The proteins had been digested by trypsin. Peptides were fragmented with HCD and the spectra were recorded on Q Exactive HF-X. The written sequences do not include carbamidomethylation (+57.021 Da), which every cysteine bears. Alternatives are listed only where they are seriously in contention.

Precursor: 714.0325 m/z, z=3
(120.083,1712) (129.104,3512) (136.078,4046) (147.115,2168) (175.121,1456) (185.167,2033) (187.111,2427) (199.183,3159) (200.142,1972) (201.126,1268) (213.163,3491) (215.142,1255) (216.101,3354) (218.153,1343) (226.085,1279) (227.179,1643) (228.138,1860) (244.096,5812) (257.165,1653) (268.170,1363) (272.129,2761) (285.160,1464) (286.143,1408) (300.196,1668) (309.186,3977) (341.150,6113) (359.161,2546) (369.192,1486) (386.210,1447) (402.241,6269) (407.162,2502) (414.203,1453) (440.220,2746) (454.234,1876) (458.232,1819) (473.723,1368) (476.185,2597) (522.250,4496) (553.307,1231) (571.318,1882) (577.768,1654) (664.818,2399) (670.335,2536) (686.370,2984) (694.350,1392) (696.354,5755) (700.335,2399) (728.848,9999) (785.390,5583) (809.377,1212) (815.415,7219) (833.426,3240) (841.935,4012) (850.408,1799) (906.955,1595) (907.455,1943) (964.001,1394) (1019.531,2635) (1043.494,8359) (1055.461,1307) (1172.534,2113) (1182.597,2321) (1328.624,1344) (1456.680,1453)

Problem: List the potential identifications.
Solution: GDVSVLIGAGVEPHDYEPSAK (99%)

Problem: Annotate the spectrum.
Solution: 129.104 y1-18; 136.078 immonium Y; 147.115 y1; 185.167 internal-VL-28; 187.111 internal-VS; 199.183 internal-LI-28; 200.142 y2-18; 201.126 y2-17; 213.163 internal-VL; 218.153 y2; 227.179 internal-LI; 228.138 internal-AGV; 272.129 b3; 285.160 internal-GAGV; 286.143 internal-GVE; 300.196 internal-SVL; 341.150 b4-18; 359.161 b4; 402.241 y4; 440.220 b5-18; 458.232 b5; 473.723 y8^2+; 522.250 y9^2+; 553.307 b6-18; 571.318 b6; 577.768 y10-18^2+; 664.818 y12^2+; 694.350 y6; 700.335 y13^2+; 728.848 y14^2+; 785.390 y15^2+; 809.377 y7; 833.426 y16-17^2+; 841.935 y16^2+; 1043.494 y9; 1172.534 y10; 1328.624 y12; 1456.680 y14

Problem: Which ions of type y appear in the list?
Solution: y1, y2, y4, y6, y7, y8, y9, y10, y12, y13, y14, y15 and y16.

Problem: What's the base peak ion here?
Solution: m/z 728.848 is y14^2+: the last 14 residues (GAGVEPHDYEPSAK), charge 2+.

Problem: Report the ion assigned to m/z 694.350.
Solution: It is y6 at m/z 694.350: the last 6 residues (YEPSAK), charge 1+.

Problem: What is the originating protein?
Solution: Zinc ABC transporter substrate-binding protein (CNY62_05500, A0A1D2LNC8, Brochothrix thermosphacta), residues 57 to 77; number of other genes with the same peptide: 1.